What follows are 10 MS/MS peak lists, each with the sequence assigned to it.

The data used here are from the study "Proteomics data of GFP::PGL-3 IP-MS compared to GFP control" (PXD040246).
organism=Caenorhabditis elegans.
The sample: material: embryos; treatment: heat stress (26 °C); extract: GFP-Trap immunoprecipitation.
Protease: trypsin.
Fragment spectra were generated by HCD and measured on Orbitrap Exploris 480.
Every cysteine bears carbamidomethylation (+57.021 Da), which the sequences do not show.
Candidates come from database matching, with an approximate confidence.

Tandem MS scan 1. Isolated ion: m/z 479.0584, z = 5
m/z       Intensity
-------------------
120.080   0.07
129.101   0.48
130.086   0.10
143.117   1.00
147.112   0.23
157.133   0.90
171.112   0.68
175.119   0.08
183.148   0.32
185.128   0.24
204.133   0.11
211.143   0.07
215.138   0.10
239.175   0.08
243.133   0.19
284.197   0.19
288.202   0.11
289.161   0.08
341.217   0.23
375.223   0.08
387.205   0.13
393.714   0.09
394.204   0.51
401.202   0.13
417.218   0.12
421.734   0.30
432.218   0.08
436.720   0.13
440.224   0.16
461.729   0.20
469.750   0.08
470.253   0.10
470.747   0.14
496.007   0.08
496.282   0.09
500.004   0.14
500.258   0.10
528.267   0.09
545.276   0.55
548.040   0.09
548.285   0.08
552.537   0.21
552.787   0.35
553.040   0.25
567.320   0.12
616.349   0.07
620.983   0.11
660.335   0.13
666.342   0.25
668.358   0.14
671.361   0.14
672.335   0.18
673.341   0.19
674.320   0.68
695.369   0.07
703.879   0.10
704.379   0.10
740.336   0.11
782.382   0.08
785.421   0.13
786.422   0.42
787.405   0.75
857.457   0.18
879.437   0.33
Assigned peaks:
- y1 +K, 147.112
- y2 +G, 204.133
- y8, 782.382
- y9 +P, 879.437
- y9²⁺, 440.224
- y13²⁺, 668.358
- y14²⁺ +A, 703.879
- y20³⁺, 666.342
- b2 +AL, 185.128
- y1-H2O, 129.101
- y1-NH3, 130.086
- a2, 157.133
- y14²⁺ iso1, 704.379
First choice: ALPIHTSAGHAVTQKPSSTTTTGK
Probability correct: 90%
Other candidates: none close
Modified residues: none
Cleavages seen: 8 of 23
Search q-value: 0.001
Protein's organism: Caenorhabditis elegans
Residues the ladder does not order: A1-L2, P3-I4, H5-H10, V12-K15, S17-T22

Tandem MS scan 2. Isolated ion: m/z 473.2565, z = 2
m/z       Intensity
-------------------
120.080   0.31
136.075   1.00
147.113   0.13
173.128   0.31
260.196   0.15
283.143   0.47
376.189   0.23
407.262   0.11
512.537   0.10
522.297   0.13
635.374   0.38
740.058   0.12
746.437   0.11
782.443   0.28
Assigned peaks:
- y1 +K, 147.113
- y2 +L, 260.196
- y3 +F, 407.262
- y4 +D, 522.297
- y5 +I, 635.374
- y6 +F, 782.443
- a2, 283.143
- int(FID), 376.189
- F immonium, 120.080
- Y immonium, 136.075
First choice: YFIDFLK
Probability correct: 99%
Other candidates: none close
Modified residues: none
Cleavages seen: 6 of 6
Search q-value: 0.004
Protein's organism: Caenorhabditis elegans
Residues the ladder does not order: none

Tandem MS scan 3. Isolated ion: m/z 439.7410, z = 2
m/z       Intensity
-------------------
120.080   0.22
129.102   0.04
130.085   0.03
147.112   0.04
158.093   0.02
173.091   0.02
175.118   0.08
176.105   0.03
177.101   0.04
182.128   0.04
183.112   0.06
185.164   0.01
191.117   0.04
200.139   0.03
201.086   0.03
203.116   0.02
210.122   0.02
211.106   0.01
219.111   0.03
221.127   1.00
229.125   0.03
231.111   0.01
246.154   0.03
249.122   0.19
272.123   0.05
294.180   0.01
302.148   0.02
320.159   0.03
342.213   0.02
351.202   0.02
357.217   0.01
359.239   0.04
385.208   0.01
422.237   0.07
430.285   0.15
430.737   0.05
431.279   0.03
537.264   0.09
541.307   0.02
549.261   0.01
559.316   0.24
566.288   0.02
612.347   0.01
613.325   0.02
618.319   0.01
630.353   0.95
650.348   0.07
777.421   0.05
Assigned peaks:
- y1 +R, 175.118
- y2 +A, 246.154
- y3 +I, 359.239
- y5 +EA, 559.316
- y6 +A, 630.353
- y7 +F, 777.421
- b2 +TF, 249.122
- b3 +A, 320.159
- y1-NH3, 158.093
- y2-NH3, 229.125
- y3-NH3, 342.213
- y5-H2O, 541.307
- y6-H2O, 612.347
- y6-NH3, 613.325
- b2-H2O, 231.111
- b3-H2O, 302.148
- a2, 221.127
- int(AE-CO), 173.091
- int(FA-CO), 191.117
- int(AE), 201.086
- int(FA), 219.111
- int(AEA), 272.123
- int(AEAI), 385.208
- F immonium, 120.080
First choice: TFAEAIAR
Probability correct: 99%
Other candidates: none close
Modified residues: none
Cleavages seen: 6 of 7
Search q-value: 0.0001
Residues the ladder does not order: E4-A5

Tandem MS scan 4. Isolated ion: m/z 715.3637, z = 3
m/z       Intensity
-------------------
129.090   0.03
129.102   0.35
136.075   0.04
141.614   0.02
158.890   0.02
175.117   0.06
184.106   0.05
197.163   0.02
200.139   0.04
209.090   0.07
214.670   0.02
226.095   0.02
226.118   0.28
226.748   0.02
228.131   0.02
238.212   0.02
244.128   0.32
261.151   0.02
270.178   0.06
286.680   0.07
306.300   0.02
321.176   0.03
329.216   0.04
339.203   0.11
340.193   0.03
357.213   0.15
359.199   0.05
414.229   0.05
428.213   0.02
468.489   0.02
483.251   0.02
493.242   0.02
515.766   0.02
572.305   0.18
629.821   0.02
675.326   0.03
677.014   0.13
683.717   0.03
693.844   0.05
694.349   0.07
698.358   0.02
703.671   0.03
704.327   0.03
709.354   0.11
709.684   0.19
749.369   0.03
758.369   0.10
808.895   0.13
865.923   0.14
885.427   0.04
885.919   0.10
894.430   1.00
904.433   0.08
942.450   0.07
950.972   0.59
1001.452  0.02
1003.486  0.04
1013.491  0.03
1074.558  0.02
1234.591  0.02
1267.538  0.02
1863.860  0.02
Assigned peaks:
- y1 +R, 175.117
- y4²⁺ +QLR, 286.680
- y9²⁺, 515.766
- y10²⁺ +I, 572.305
- y11²⁺ +D, 629.821
- y12²⁺ +Q, 693.844
- y14²⁺ +TE, 808.895
- y15²⁺ +N, 865.923
- y16²⁺ +G, 894.430
- y17²⁺ +I, 950.972
- y18³⁺ +K, 677.014
- b2 +DK, 244.128
- b3 +I, 357.213
- b4 +G, 414.229
- b7 +NTE, 758.369
- b9 +QD, 1001.452
- y7-NH3²⁺, 428.213
- y9-NH3, 1013.491
- y13-H2O²⁺, 749.369
- y16-H2O²⁺, 885.427
- y16-NH3²⁺, 885.919
- y17-NH3²⁺, 942.450
- b2-H2O, 226.118
- b3-H2O, 339.203
- b3-NH3, 340.193
- a3, 329.216
- precursor-H2O³⁺, 709.354
- precursor-NH3³⁺, 709.684
- y12²⁺ iso1, 694.349
First choice: DKIGNTEQDISAANDQLRR
Probability correct: 99%
Other candidates: none close
Modified residues: none
Cleavages seen: 11 of 18
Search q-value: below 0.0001
Protein's organism: Caenorhabditis elegans
Residues the ladder does not order: T6-E7, S11-D15, Q16-R18

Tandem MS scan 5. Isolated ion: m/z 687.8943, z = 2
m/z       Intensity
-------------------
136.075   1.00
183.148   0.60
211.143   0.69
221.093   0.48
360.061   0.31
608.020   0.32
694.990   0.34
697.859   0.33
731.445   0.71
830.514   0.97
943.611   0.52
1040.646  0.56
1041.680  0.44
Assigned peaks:
- y6, 731.445
- y7 +V, 830.514
- y8 +I, 943.611
- y9 +P, 1040.646
- b2 +YG, 221.093
- int(PI-CO), 183.148
- int(PI), 211.143
- Y immonium, 136.075
First choice: YGNPIVIMNLIK
Probability correct: 90%
Other candidates: none close
Modified residues: none
Cleavages seen: 5 of 11
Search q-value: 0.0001
Protein's organism: Caenorhabditis elegans
Residues the ladder does not order: Y1-G2, I7-K12

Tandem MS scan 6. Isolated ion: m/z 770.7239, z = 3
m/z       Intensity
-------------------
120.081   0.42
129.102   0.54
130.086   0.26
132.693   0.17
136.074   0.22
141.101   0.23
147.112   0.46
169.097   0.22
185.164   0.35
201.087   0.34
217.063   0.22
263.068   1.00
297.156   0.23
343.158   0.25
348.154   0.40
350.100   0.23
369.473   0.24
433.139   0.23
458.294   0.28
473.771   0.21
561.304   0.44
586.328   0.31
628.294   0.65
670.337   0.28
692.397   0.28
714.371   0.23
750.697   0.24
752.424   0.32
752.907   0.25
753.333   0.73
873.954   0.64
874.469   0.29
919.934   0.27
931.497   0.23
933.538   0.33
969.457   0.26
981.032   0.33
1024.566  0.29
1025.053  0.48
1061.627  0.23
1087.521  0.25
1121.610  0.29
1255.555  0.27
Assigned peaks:
- y1 +K, 147.112
- y4 +PTI, 458.294
- y6 +SF, 692.397
- y8 +IQ, 933.538
- y9 +K, 1061.627
- y13²⁺, 752.424
- y15²⁺ +NE, 873.954
- y17²⁺ +TL, 981.032
- b2 +M[+15.9949]D, 263.068
- b3 +S, 350.100
- y1-H2O, 129.102
- y1-NH3, 130.086
- b4-H2O, 433.139
- int(NEV), 343.158
- F immonium, 120.081
First choice: M[+15.9949]DSTLNEVEDVKIQSFPTIK
Probability correct: 90%
Other candidates: none close
Modified residues: oxidation on M1
Cleavages seen: 9 of 19
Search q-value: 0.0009
Protein's organism: Caenorhabditis elegans
Residues the ladder does not order: M1-D2, T4-L5, N6-E7, V8-V11, I13-Q14, S15-F16, P17-I19

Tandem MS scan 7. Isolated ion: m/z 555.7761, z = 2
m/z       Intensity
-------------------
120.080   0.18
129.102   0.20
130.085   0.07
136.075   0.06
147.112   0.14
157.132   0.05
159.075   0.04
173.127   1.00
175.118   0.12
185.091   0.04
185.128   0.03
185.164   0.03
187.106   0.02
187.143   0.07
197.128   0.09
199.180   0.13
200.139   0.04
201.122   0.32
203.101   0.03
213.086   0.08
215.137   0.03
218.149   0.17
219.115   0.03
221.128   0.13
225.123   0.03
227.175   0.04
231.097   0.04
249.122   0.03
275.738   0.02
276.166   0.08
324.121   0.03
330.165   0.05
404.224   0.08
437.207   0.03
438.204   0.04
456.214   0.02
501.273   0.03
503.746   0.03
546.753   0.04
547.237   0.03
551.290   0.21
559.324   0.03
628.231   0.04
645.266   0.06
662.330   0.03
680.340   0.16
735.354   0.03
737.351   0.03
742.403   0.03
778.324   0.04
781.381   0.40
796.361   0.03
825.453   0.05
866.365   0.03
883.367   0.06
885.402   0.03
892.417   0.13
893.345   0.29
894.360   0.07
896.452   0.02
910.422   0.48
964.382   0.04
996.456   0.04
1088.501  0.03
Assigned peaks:
- y1 +R, 175.118
- y2 +T, 276.166
- y3 +Q, 404.224
- y4 +F, 551.290
- y5 +E, 680.340
- y6 +T, 781.381
- y7 +E, 910.422
- b2 +SL, 201.122
- b3 +E, 330.165
- y5-H2O, 662.330
- y7-H2O, 892.417
- y8-NH3²⁺, 503.746
- a2, 173.127
- int(ET-CO), 203.101
- int(ET-H2O), 213.086
- int(ET), 231.097
- F immonium, 120.080
First choice: SLETEFQTR
Probability correct: 99%
Other candidates: none close
Modified residues: none
Cleavages seen: 7 of 8
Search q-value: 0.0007
Protein's organism: Caenorhabditis elegans
Residues the ladder does not order: S1-L2

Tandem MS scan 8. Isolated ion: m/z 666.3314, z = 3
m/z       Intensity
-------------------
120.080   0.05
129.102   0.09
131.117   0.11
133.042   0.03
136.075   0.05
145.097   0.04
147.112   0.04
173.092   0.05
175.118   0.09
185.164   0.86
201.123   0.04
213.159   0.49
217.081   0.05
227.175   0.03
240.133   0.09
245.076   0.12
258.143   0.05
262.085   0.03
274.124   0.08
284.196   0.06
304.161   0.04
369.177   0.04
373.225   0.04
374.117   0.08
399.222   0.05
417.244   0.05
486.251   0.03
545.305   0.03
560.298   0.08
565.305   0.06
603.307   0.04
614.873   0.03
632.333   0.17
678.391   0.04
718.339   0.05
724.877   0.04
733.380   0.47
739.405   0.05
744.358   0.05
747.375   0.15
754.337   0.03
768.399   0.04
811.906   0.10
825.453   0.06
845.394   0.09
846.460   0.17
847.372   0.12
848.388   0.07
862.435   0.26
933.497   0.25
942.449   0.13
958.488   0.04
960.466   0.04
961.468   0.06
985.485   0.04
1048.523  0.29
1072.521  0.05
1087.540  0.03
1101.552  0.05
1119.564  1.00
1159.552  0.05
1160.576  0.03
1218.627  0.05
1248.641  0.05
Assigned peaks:
- y1 +R, 175.118
- y6, 747.375
- y9²⁺ +PFK, 560.298
- y10 +E, 1248.641
- y12²⁺ +SI, 724.877
- y13²⁺ +S, 768.399
- y14²⁺ +S, 811.906
- y15²⁺ +T, 862.435
- y16²⁺ +C, 942.449
- b2 +IC, 274.124
- F immonium, 120.080
- C(cam) immonium, 133.042
First choice: ICTSSSIEPFKPLCTTR
Probability correct: 90%
Other candidates: none close
Modified residues: only the fixed ones
Cleavages seen: 9 of 16
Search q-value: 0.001
Protein's organism: Caenorhabditis elegans
Residues the ladder does not order: S6-I7, P9-K11, P12-T16

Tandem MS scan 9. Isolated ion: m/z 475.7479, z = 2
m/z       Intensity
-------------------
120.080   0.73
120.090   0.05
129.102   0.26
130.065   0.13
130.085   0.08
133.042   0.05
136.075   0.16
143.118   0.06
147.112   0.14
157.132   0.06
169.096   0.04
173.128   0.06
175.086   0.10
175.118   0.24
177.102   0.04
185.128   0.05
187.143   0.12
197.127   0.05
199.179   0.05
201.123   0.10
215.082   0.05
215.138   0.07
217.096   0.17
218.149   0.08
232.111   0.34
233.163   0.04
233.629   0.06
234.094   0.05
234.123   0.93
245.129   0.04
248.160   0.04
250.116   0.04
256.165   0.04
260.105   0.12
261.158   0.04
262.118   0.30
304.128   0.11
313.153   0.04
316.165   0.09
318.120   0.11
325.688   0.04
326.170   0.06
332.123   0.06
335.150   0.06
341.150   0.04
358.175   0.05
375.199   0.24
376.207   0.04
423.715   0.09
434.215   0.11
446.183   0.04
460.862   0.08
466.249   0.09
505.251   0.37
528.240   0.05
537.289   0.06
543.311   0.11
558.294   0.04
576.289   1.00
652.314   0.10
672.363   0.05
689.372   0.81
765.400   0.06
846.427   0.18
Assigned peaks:
- y1 +R, 175.118
- y2 +C, 335.150
- y3 +V, 434.215
- y4 +A, 505.251
- y5 +A, 576.289
- y6 +L, 689.372
- b2 +NF, 262.118
- b3 +L, 375.199
- y2-NH3, 318.120
- b3-NH3, 358.175
- a2, 234.123
- int(LA-CO), 157.132
- int(LA), 185.128
- int(VC-CO), 232.111
- int(FL-CO), 233.163
- int(LAA), 256.165
- int(VC), 260.105
- int(FL), 261.158
- F immonium, 120.080
- C(cam) immonium, 133.042
First choice: NFLAAVCR
Probability correct: 99%
Other candidates: none close
Modified residues: only the fixed ones
Cleavages seen: 6 of 7
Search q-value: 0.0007
Protein's organism: Caenorhabditis elegans
Residues the ladder does not order: N1-F2

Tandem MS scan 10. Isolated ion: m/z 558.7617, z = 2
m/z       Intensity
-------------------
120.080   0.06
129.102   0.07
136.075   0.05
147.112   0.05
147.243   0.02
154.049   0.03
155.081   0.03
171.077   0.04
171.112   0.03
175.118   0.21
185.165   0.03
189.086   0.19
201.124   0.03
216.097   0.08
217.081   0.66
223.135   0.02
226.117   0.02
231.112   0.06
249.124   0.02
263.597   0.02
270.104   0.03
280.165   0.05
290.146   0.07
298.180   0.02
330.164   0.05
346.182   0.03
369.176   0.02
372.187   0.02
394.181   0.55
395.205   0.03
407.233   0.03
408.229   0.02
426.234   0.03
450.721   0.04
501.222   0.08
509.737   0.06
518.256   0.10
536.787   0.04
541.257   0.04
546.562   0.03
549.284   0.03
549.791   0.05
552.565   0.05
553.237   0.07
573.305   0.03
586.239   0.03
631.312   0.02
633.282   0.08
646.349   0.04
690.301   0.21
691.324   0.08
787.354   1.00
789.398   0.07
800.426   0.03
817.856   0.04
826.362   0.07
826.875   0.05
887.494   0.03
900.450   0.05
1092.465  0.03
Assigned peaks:
- y1 +R, 175.118
- y2 +D, 290.146
- y4 +VE, 518.256
- y5 +D, 633.282
- y6 +G, 690.301
- y7 +P, 787.354
- y7²⁺, 394.181
- y8²⁺ +I, 450.721
- b2 +SE, 217.081
- b3 +I, 330.164
- a2, 189.086
- int(PG), 155.081
- int(PGDV), 369.176
First choice: SEIPGDVEDR
Probability correct: 99%
Other candidates: none close
Modified residues: none
Cleavages seen: 7 of 9
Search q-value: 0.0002
Protein's organism: Caenorhabditis elegans
Residues the ladder does not order: S1-E2, V7-E8